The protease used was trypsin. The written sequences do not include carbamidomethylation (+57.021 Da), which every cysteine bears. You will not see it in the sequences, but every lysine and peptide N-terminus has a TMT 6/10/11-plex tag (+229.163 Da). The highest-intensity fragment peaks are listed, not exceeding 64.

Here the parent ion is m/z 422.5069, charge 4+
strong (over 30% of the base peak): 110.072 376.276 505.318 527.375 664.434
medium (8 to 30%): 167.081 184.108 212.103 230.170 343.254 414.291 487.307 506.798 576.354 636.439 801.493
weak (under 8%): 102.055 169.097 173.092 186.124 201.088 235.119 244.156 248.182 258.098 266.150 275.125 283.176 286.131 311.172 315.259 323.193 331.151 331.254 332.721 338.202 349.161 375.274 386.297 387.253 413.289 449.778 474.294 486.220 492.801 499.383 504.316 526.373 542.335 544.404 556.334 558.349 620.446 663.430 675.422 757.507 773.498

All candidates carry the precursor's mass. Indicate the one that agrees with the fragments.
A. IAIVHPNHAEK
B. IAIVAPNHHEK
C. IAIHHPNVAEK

Answer: C
Matched b and y ions by option: 7 for A, 5 for B and 14 for C.

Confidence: 99%
Peak assignments: imm E at 102.055, imm H at 110.072, int AE-CO at 173.092, int PN-CO at 184.108, int AE at 201.088, int PN at 212.103, intact tag at 230.170, int HP at 235.119, y2-H2O^2 at 244.156, int HH at 275.125, int PNV at 311.172, a1 at 315.259, b4^2 at 332.721, b7^3 at 338.202, b1 at 343.254, int HPN at 349.161, y1 at 376.276, a2 at 386.297, b2 at 414.291, b6^2 at 449.778, int HHPN at 486.220, y2-H2O at 487.307, a3 at 499.383, y2 at 505.318, b7^2 at 506.798, b3 at 527.375, b8^2 at 556.334, y3-H2O at 558.349, y3 at 576.354, a4 at 636.439, b4 at 664.434, y4 at 675.422, a5 at 773.498, b5 at 801.493